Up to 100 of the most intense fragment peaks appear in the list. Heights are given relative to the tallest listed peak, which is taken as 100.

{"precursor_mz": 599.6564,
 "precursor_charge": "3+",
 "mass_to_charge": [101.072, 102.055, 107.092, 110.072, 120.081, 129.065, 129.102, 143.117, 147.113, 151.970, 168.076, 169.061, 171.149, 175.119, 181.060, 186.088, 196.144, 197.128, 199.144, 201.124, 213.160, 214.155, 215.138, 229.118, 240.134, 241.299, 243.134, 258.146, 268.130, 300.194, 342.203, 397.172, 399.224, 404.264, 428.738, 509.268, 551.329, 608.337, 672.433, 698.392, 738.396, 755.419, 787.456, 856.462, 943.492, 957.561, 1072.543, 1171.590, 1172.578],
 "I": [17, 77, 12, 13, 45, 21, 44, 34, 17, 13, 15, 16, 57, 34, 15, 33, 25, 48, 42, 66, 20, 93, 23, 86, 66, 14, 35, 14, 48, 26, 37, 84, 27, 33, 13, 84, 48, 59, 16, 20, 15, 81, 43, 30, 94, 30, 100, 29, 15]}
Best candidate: QGVEIVVESTGFFTKR
Assignment confidence: secure
Modifications: none
Monoisotopic mass: 1795.9468 Da
Precursor error: +0.3 ppm
Explained intensity: 71%
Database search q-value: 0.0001
Protein match: Glyceraldehyde-3-phosphate dehydrogenase 1 (gapA, P09124)
Taxon: Bacillus subtilis
Labelled peaks:
101.072,a1
102.055,imm. E
120.081,imm. F
168.076,b2-18
169.061,b2-17
171.149,internal VV-28
175.119,y1
186.088,b2
199.144,internal VV
201.124,internal VE-28
213.160,internal IV
215.138,internal EI-28
229.118,internal VE
243.134,internal EI
268.130,b3-17
342.203,internal VEI
397.172,b4-17
399.224,internal GVEI
404.264,y3
428.738,y7^2
509.268,b5-18
551.329,y4
608.337,b6-18
698.392,y5
738.396,y6-17
755.419,y6
856.462,y7
943.492,y8
1072.543,y9
1171.590,y10

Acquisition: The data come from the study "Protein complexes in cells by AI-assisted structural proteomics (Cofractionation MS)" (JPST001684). Material from Bacillus subtilis subsp. subtilis str. 168 was analysed. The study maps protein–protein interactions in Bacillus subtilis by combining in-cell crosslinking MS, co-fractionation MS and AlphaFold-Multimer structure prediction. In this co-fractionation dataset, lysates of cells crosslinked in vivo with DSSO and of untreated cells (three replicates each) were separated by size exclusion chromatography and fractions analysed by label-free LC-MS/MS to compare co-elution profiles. Sample conditions: strain: 168. The digest was prepared with trypsin. Spectrometer: Q Exactive.